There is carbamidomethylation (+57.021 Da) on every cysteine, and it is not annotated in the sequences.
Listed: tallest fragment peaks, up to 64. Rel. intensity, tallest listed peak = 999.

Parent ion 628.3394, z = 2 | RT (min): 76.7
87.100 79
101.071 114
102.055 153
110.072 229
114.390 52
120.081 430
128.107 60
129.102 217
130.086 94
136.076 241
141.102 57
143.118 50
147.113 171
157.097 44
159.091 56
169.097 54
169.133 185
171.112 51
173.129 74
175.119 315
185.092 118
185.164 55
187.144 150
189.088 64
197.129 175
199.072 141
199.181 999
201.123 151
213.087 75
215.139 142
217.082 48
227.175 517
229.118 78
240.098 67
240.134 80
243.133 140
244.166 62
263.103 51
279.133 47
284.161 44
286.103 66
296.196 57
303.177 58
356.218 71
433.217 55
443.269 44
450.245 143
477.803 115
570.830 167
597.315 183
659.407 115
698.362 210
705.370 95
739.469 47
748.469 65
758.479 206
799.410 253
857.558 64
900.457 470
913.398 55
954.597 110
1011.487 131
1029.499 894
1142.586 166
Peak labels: y1 (175.119) | y2 (303.177) | y3 (450.245) | y4 (597.315) | y5 (698.362) | y6 (799.410) | y7 (900.457) | y8 (1029.499) | y9 (1142.586) | b2 (227.175) | b3 (356.218) | y3-NH3 (433.217) | y8-H2O (1011.487) | a2 (199.181) | internal LE-CO (215.139) | internal LE (243.133) | imm. Q (101.071) | imm. E (102.055) | imm. F (120.081)
Rank 1: ILETTTFFQR (99%)
PTMs: none; Monoisotopic mass: 1254.6608 Da; Precursor error: +2.7 ppm; Share of listed intensity explained: 56%; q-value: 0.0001; Species: Homo sapiens; Observed mass: 1254.664 Da

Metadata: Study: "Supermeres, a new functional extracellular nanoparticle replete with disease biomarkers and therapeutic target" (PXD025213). The sample derives from Homo sapiens. Enzymatic digestion was performed using trypsin. The mass spectrometer used was Q Exactive Plus, with HCD as the fragmentation method.